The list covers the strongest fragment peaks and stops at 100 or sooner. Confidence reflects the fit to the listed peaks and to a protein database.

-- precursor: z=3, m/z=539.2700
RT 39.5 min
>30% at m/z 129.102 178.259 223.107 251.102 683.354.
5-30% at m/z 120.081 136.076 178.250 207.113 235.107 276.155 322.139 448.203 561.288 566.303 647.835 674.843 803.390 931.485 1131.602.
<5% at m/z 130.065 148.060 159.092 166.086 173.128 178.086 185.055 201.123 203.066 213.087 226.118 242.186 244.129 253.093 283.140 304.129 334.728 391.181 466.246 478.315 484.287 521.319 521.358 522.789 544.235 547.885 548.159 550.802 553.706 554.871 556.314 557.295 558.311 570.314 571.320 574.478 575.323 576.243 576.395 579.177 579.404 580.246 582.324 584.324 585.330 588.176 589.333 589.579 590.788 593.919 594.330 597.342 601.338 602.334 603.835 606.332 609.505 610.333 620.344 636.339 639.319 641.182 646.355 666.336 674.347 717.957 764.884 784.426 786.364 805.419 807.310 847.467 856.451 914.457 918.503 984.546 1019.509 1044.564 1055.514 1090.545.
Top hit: SYAYSLKNQIGDKE (confidence 99%)
Molecular formula: C71H110N18O25
Calculated mass: 1614.7890 Da
Share of listed intensity explained: 63%
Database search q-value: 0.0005
Source protein: Endoplasmic reticulum chaperone BiP (HSPA5, P11021)
Protein positions: 567-580
Organism: Homo sapiens
Measured neutral mass: 1614.788 Da
Order not fixed by the main ion series: N8-Q9
Fragment assignments:
  136.076 Imm-Y
  148.060 y1
  173.128 internal SL-CO
  201.123 internal SL
  207.113 internal YA-CO
  223.107 a2
  235.107 internal YA
  242.186 internal LK
  244.129 internal DK
  251.102 b2
  276.155 y2
  304.129 b3-H2O
  322.139 b3
  391.181 y3
  448.203 y4
  466.246 y8 2+
  484.287 internal LKNQ
  522.789 y9 2+
  557.295 y10-H2O 2+
  561.288 y5
  566.303 y10 2+
  639.319 y11-NH3 2+
  647.835 y11 2+
  674.347 y12-H2O 2+
  674.843 y12-NH3 2+
  683.354 y12 2+
  764.884 y13 2+
  786.364 y7-NH3
  803.390 y7
  914.457 y8-NH3
  931.485 y8
  1044.564 y9
  1055.514 b9
  1131.602 y10

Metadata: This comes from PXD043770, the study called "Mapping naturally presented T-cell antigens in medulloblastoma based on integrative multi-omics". Sample: Homo sapiens. A protease was not used on the sample before the peptides were measured. Instrument and fragmentation method: Orbitrap Fusion Lumos, HCD.